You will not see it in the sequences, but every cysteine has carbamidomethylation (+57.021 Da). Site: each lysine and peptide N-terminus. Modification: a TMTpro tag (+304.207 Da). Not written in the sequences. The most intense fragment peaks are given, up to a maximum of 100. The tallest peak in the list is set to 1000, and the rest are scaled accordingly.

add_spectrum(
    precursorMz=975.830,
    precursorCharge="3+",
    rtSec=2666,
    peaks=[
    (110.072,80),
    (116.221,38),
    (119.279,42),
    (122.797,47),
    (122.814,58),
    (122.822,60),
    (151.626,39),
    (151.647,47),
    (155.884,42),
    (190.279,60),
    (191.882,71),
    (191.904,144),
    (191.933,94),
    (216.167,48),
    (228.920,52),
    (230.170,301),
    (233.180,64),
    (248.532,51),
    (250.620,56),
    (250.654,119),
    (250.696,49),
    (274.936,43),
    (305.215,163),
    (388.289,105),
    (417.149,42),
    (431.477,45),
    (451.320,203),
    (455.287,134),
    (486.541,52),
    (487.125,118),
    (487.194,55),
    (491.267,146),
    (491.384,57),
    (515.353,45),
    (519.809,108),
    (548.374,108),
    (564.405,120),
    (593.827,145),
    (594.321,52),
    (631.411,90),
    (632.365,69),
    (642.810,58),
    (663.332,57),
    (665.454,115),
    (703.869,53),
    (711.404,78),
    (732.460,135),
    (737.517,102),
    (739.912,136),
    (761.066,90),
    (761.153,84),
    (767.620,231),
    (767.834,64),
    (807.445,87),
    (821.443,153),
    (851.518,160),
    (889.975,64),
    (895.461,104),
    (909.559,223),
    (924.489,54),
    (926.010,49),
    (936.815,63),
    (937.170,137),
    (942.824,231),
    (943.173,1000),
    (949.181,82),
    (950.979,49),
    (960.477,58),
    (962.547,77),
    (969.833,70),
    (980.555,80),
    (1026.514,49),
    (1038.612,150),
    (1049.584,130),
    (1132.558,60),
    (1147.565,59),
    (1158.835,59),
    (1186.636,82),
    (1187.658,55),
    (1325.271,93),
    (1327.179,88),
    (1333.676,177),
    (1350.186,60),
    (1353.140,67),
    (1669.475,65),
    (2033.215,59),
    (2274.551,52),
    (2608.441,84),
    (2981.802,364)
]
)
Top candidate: KGDEPQASGYHS[+79.9663]EGETLK (secure)
Molecular formula: C105[13C]21H201N26[15N]6O44P
Calculated mass: 2924.4739 Da
Bonds covered: 13 of 17
Organism: Mus musculus
Precursor neutral mass: 2924.468 Da
Fragment matches: 451.32: y1 +K; 564.41: y2 +L; 665.45: y3 +T; 851.52: y5 +GE; 980.56: y6 +E; 1147.57: y7 +S[+79.9663]; 642.81: y8^2 +H; 737.52: b1 +K; 909.56: b3 +GD; 455.29: b3^2; 1038.61: b4 +E; 519.81: b4^2; 632.37: b6^2 +PQ; 711.40: b8^2 +AS; 739.91: b9^2 +G; 821.44: b10^2 +Y; 889.98: b11^2 +H; 962.55: y6-H2O; 1049.58: y7-H3PO4; 1186.64: y8-H3PO4; 593.83: y8-H3PO4^2; 703.87: y10-H3PO4^2; 895.46: y14-H3PO4^2; 924.49: b12-H3PO4^2; 1132.56: b16-H3PO4^2; 943.17: p-H3PO4^3; 969.83: p-H2O^3; 110.07: imm(H); 305.22: tag ion

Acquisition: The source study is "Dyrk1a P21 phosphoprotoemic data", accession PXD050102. The sample analysed here came from Mus musculus. The peptides come from proteins digested with trypsin. Instrument: Orbitrap Fusion, HCD.